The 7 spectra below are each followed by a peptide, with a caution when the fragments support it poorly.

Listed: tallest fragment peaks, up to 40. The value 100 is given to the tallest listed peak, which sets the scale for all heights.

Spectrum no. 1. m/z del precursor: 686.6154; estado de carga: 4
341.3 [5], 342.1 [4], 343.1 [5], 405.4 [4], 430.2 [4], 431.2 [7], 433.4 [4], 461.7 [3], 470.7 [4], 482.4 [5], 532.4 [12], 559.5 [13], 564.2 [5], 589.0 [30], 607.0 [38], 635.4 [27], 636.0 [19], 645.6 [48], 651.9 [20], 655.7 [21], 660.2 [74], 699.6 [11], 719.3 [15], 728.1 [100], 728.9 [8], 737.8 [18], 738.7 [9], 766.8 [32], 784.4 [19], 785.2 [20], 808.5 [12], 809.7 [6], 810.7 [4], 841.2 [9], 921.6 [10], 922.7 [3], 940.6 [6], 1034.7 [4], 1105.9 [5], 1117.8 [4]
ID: GALRPGN(deam)GPEILLGQGPPQQPPQQHR
Probability: 40%
Fragment annotation: 728.1 [y13(2+)]; 645.6 [b13(2+)]; 607.0 [y10(2+)]; 766.8 [b16(2+)]; 589.0 [b12(2+)]; 635.4 [y11(2+)]; 784.4 [y14(2+)]; 737.8 [b15(2+)]; 532.4 [b11(2+)]; 699.6 [y12(2+)]; 841.2 [y15(2+)]

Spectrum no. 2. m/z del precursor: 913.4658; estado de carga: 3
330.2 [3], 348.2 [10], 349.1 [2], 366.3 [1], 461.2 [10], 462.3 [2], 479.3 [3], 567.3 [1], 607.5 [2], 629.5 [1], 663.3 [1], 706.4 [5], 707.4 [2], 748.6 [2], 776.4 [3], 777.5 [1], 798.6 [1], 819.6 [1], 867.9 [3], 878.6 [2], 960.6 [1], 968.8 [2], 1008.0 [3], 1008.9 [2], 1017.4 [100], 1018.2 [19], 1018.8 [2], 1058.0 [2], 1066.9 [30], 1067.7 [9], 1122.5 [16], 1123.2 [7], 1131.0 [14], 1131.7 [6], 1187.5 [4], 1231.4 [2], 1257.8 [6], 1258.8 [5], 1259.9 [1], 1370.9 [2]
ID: (fo)-SYSLQVPSDILHLPVELHDFSWK
Probability: 65%
Also possible: S(fo)YSLQVPSDILHLPVELHDFSWK, 10%; SYS(fo)LQVPSDILHLPVELHDFSWK, 10%
Localization is not certain.
Fragment annotation, taking the likeliest candidate: 1017.4 [y17(2+)]; 1066.9 [y18(2+)]; 1131.0 [y19(2+)]; 348.2 [b3-H2O]; 461.2 [b4-H2O]; 1257.8 [y10]; 1258.8 [y10+i]; 706.4 [b6]; 1187.5 [y20(2+)]; 867.9 [y14(2+)]; 1008.0 [y17-H2O(2+)]; 479.3 [b4]; 707.4 [b6+i]; 462.3 [b4-H2O+i]; 1370.9 [y11]; 567.3 [y4]

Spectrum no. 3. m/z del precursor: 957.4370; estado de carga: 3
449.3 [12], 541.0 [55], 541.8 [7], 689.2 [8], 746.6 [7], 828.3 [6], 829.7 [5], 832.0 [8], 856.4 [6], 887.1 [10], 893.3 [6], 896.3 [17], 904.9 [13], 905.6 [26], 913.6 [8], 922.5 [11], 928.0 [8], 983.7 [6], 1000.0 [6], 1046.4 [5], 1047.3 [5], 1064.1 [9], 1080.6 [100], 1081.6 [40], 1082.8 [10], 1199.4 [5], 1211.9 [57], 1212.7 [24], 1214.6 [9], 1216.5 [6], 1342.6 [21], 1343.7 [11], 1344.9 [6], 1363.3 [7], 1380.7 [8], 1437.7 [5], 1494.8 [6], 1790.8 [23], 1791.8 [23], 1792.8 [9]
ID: DFGEPGPSSGN(deam)GGGYGGPAQPPAAAQAAQQK
Probability: 50%
Also possible: DFGEPGPSSGNGGGYGGPAQ(deam)PPAAAQAAQQK, 5%
Localization is not certain.
Fragment annotation, taking the likeliest candidate: 1080.6 [y11]; 1211.9 [y27(2+)]; 541.0 [y11(2+)]; 1081.6 [y11+i]; 1791.8 [b20+i]; 1790.8 [b20]; 896.3 [b20(2+)]; 449.3 [b4]; 887.1 [b20-H2O(2+)]; 1064.1 [b24(2+)]; 832.0 [b19(2+)]; 1380.7 [b15]; 689.2 [y14(2+)]; 1494.8 [b17]; 983.7 [y10]; 1046.4 [b11]; 1437.7 [b16]

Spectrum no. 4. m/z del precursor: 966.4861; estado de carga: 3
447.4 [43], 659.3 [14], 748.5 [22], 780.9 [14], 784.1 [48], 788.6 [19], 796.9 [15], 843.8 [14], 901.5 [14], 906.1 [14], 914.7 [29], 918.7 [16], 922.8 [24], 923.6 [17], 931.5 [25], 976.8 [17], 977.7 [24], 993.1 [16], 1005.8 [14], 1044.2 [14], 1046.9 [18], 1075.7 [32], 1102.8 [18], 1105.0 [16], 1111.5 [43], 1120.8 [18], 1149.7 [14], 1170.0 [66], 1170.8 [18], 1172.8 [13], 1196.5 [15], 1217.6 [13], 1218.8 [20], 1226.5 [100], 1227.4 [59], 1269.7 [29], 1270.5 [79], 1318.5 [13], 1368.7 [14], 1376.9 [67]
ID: LVDISYGGEN(deam)GFNQAIELSTEVLSNVK
Probability: 60%
Also possible: LVDISYGGENGFN(deam)QAIELSTEVLSNVK, 15%; LVDISYGGENGFNQ(deam)AIELSTEVLSNVK, 5%
Localization is not certain.
Fragment annotation, taking the likeliest candidate: 1226.5 [b23(2+)]; 1170.0 [b22(2+)]; 784.1 [b15(2+)]; 447.4 [y4]; 1075.7 [y20(2+)]; 1269.7 [b24(2+)]; 748.5 [b7]; 1218.8 [y11]; 788.6 [y7]; 1046.9 [b20-H2O(2+) or y19(2+)]; 976.8 [y9]

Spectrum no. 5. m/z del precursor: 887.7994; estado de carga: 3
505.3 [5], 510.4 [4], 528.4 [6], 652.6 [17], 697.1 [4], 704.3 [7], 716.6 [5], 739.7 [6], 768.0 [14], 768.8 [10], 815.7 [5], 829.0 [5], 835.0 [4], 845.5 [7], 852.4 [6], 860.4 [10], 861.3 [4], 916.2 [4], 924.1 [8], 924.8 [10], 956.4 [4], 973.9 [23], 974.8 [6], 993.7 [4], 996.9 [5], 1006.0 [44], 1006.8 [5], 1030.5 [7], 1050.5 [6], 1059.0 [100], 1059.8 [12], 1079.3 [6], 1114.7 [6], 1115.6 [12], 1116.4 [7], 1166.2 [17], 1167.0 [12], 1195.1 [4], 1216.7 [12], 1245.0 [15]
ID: (ac)-STTTIGLVQALGAHLYQNVFAC(cam)VR
Probability: 70%
Fragment annotation: 1059.0 [y19(2+)]; 1006.0 [b19(2+)]; 973.9 [y17(2+)]; 652.6 [y5]; 768.0 [y13(2+)]; 1115.6 [y20(2+)]; 924.1 [y16(2+)]; 739.7 [y12(2+)]; 1079.3 [b20(2+)]; 1114.7 [b21(2+)]; 505.3 [y4]; 697.1 [b14(2+)]; 835.0 [b16(2+)]

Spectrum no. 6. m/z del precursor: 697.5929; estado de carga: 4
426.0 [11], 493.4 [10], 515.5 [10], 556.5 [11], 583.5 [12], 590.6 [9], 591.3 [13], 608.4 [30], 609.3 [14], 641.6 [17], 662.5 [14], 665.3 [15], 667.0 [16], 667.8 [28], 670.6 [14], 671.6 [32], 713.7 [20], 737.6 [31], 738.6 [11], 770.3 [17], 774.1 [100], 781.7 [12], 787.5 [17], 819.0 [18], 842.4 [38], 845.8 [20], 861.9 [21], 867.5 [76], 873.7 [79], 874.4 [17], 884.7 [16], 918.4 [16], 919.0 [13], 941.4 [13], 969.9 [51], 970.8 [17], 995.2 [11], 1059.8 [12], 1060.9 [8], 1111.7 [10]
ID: unknown

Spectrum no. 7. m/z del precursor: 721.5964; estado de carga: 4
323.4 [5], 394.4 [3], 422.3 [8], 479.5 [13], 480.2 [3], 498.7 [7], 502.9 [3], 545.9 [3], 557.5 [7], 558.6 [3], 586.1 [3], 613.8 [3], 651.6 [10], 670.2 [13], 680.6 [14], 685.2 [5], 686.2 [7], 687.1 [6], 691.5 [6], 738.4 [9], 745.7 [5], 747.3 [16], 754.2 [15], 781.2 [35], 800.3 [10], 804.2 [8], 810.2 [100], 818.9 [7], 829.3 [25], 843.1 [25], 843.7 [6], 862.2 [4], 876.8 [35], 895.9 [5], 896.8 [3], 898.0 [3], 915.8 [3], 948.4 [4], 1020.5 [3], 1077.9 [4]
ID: (cam)-QATVSWDSGGSDEAPPKPSRPGYPSPR
Probability: 15%
Also possible: QATVSWD(cam)SGGSDEAPPKPSRPGYPSPR, 10%; QATVSWDSGGSD(cam)EAPPKPSRPGYPSPR, 5%
Localization is not certain.
Fragment annotation, taking the likeliest candidate: 876.8 [y25(3+) or b17-H2O(2+)]; 754.2 [y14(2+)]; 680.6 [y20(3+) or b13-H2O(2+)]; 670.2 [y12(2+)]; 479.5 [y13(3+)]; 651.6 [y19(3+)]; 557.5 [y10(2+)]

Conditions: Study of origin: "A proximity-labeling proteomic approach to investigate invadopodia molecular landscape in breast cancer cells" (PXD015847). organism=Homo sapiens. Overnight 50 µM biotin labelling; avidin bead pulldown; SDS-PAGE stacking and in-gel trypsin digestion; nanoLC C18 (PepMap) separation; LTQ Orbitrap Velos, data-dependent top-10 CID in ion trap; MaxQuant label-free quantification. Peptides were produced with trypsin as the protease. Instrument: LTQ Orbitrap Velos. Low-resolution MS/MS; allow 0.5 m/z on fragment masses.